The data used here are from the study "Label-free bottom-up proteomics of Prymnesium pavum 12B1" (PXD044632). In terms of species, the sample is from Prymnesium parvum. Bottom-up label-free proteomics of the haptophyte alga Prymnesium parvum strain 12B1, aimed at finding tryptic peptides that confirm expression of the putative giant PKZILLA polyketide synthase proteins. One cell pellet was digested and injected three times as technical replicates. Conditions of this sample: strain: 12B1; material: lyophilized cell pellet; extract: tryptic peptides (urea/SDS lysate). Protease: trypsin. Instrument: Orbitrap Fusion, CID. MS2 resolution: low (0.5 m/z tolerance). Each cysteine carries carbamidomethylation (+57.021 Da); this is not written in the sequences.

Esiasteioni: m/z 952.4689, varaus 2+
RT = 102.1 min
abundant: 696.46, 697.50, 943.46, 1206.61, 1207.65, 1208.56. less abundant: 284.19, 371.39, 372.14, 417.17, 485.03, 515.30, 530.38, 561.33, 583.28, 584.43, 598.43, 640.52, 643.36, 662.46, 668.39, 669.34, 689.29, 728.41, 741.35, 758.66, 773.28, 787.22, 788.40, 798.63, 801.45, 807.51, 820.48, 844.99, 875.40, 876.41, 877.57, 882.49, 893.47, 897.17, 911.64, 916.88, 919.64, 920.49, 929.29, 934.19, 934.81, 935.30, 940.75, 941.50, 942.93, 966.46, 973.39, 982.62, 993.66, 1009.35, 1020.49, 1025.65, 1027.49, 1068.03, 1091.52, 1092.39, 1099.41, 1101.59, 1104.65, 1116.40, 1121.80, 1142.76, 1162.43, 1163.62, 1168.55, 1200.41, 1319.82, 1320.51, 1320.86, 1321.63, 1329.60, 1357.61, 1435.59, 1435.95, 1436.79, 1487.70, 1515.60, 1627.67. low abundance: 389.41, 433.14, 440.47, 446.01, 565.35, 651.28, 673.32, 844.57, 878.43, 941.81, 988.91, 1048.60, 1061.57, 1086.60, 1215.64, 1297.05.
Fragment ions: 372.14 (b3-NH3) | 389.41 (b3) | 417.17 (y3) | 530.38 (y4) | 643.36 (y5) | 689.29 (b6) | 801.45 (b7-NH3) | 943.46 (precursor-H2O++) | 1086.60 (y9) | 1116.40 (b10-NH3) | 1215.64 (y10) | 1329.60 (y11) | 1357.61 (b12-NH3) | 1487.70 (b13) | 1515.60 (y13)
What it could be:
#1 QLFGENEDEAQLLLER: fairly confident, 90%
Precursor error: -4.8 ppm | Source protein: Uncharacterized protein (AB1Y20_016518, A0AB34IAV8) | Protein positions: 532-547 | Protein's organism: Prymnesium parvum | Measured neutral mass: 1902.923 Da